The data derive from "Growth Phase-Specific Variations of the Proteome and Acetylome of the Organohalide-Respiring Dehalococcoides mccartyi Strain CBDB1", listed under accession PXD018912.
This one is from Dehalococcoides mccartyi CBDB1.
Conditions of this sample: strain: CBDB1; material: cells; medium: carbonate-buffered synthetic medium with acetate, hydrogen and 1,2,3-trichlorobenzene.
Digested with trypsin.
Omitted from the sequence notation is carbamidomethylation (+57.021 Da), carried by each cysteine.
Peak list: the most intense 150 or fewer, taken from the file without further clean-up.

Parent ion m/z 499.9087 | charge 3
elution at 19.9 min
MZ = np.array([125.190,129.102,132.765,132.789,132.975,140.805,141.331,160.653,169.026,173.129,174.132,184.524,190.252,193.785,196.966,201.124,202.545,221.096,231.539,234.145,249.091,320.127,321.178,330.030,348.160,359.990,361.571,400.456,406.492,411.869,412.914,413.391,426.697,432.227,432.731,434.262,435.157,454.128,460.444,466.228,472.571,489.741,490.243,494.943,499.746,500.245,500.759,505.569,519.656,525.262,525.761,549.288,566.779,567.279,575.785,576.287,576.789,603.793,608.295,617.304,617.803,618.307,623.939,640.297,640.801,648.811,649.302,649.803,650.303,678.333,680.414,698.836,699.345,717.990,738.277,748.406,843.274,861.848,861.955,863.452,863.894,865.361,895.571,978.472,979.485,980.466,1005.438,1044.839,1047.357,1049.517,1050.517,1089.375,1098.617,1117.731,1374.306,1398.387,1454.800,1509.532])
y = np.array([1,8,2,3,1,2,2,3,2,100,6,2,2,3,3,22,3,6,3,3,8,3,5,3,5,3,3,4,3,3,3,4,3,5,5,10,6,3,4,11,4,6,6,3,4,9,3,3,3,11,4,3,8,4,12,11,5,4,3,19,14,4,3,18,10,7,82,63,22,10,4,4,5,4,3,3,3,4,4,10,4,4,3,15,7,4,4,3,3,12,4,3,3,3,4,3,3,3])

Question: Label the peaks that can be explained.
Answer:
mz,ion
234.145,y2
321.178,y3
434.262,y4
549.288,y5
678.333,y6
863.452,y8
432.227,y8^2+
978.472,y9
489.741,y9^2+
1049.517,y10
525.262,y10^2+
575.785,y11^2+
649.302,y12^2+
698.836,y13^2+
466.228,y13^3+
201.124,b2
348.160,b3
129.102,y1-H2O
566.779,y11-H2O^2+
617.304,y12-CH4SO^2+
640.297,y12-H2O^2+
173.129,a2
221.096,M(ox)T-CO internal
249.091,M(ox)T internal
320.127,M(ox)TA internal
435.157,M(ox)TAN(deam) internal
174.132,a2 isotope
432.731,y8^2+ isotope
490.243,y9^2+ isotope
525.761,y10^2+ isotope
567.279,y11-H2O^2+ isotope
576.287,y11^2+ isotope
576.789,y11^2+ 2nd isotope
617.803,y12-CH4SO^2+ isotope
618.307,y12-CH4SO^2+ 2nd isotope
640.801,y12-H2O^2+ isotope
649.803,y12^2+ isotope
650.303,y12^2+ 2nd isotope
1050.517,y10 isotope

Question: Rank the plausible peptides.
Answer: TVM(ox)TAN(deam)GKEDLSSK
Probability correct: 99%
Other possibilities: none